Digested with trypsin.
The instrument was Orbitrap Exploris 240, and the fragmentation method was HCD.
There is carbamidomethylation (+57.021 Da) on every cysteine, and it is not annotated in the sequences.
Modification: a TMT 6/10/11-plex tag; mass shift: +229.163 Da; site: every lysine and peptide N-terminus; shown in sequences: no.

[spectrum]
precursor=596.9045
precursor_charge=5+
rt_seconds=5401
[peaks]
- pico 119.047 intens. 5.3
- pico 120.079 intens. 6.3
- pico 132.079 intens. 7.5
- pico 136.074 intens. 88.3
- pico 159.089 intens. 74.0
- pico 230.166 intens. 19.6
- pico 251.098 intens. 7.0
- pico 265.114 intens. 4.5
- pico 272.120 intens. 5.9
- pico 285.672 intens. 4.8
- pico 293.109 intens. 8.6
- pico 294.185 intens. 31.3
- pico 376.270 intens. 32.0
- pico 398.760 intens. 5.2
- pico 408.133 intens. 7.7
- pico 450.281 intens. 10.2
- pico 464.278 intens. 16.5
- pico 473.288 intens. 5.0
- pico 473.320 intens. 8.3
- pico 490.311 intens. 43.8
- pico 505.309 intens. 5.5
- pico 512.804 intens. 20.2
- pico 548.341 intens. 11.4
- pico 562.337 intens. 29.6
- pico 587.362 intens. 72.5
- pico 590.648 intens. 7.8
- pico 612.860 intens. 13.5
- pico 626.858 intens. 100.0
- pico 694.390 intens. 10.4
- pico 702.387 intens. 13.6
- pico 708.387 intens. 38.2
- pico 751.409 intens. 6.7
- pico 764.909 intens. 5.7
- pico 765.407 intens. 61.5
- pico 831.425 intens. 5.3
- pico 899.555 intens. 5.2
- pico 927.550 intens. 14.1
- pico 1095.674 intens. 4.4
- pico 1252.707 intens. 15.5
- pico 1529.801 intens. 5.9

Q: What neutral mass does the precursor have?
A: First m/z − 1.00728, then × 5: 2979.486 Da.

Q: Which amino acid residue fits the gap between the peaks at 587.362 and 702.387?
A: They sit 115.025 apart, and that matches aspartate (D) (residue mass 115.027).

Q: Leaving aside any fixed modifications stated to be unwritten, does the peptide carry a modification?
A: No, none.

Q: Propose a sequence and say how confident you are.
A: LRPISMPVEYNWVGDYEDPNK
Confidence: 99%
Could also be: none close

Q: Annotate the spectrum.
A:
626.858 → b9(2+)
136.074 → imm. Y
159.089 → imm. W
587.362 → y3
765.407 → b11(2+)
490.311 → y2
708.387 → b10(2+)
376.270 → y1
294.185 → y3(2+)
562.337 → b8(2+)
512.804 → b7(2+)
230.166 → whole tag
464.278 → b6(2+)
1252.707 → b9
927.550 → b6
702.387 → y4
293.109 → int. EY
408.133 → int. DYE
1529.801 → b11
272.120 → int. VGD
831.425 → y5
398.760 → b5(2+)
899.555 → a6
473.288 → y2-NH3
285.672 → y3-NH3(2+)
265.114 → int. EY-CO

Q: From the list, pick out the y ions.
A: y1, y2, y3, y4 and y5.